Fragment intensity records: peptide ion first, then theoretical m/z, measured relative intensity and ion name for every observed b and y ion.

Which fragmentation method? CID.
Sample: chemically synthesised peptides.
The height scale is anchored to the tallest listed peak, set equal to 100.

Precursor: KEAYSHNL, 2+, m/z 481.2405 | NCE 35
246.145 10 y2
258.145 5 b2
329.182 2 b3
358.672 11 b6(2+)
383.204 4 y3
415.693 100 b7(2+)
417.193 8 y7(2+)
470.236 8 y4
492.245 3 b4
579.277 3 b5
633.299 7 y5
704.336 22 y6
716.336 22 b6
833.379 31 y7

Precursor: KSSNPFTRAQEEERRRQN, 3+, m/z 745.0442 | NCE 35
257.635 1 b5(2+)
261.119 2 y2
287.164 1 y4(2+)
365.215 35 y5(2+)
417.220 15 y3
429.736 30 y6(2+)
494.258 24 y7(2+)
495.262 4 b9(2+)
514.262 4 b5
559.291 9 b10(2+)
573.322 10 y4
622.808 7 y9(2+)
623.812 6 b11(2+)
658.327 91 y10(2+)
661.330 9 b6
688.334 24 b12(2+)
729.423 21 y5
736.377 100 y11(2+)
752.855 1 b13(2+)
762.378 5 b7
786.901 2 y12(2+)
830.906 20 b14(2+)
858.465 6 y6
860.435 2 y13(2+)
908.962 24 y14(2+)
918.479 13 b8
965.983 6 y15(2+)
987.007 13 b16(2+)
987.508 16 y7
989.516 13 b9
1009.499 7 y16(2+)
1051.036 15 b17(2+)
1053.015 13 y17(2+)
1116.550 1 y8
1117.575 5 b10
1246.617 26 b11
1375.660 35 b12
1504.703 10 b13

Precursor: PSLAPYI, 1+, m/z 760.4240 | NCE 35
295.165 8 y2
298.176 7 b3
369.213 35 b4
392.218 100 y3
463.255 15 y4
466.266 6 b5
576.339 3 y5
629.329 23 b6